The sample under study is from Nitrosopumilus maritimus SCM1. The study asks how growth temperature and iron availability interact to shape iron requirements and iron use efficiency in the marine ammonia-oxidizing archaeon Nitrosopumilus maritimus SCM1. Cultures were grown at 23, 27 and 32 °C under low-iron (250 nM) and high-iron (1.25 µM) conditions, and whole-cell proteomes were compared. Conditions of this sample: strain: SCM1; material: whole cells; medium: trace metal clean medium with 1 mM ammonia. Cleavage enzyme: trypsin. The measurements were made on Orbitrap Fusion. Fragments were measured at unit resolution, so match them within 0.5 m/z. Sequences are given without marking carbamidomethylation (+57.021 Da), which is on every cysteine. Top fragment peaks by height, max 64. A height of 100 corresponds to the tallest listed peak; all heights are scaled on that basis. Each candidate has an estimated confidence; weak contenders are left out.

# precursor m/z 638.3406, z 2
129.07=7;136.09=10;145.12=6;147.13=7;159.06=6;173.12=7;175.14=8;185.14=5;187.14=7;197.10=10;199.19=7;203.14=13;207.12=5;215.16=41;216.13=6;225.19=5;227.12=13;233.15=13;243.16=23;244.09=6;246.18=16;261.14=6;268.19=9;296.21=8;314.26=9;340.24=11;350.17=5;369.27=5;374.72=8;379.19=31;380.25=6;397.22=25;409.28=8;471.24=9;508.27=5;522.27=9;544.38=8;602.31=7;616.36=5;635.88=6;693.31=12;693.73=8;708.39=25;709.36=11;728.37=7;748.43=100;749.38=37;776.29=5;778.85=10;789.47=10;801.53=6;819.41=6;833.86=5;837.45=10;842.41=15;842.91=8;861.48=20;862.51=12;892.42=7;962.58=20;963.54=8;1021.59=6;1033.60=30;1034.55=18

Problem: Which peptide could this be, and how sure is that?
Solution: ELATLPELMMK (confidence 99%)

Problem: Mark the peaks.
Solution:
y1 147.13
y3 409.28
y4 522.27
y6 748.43
y6(2+) 374.72
y7 861.48
y8 962.58
y9 1033.60
b2 243.16
b3 314.26
y1-18 129.07
y2-17 261.14
b2-18 225.19
b3-18 296.21
b4-18 397.22
a2 215.16
y6 iso1 749.38
y7 iso1 862.51
y8 iso1 963.54
y9 iso1 1034.55

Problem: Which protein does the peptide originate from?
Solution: Phosphate transport regulator (Nmar_1038, A9A3K2), residues 31 to 41.

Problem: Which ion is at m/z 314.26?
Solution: Ion: b3. m/z: 314.26. Corresponds to the first 3 residues (ELA), charge 1+.

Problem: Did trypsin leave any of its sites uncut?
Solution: Missed sites: 0.

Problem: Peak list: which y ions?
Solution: y1, y3, y4, y6, y7, y8 and y9.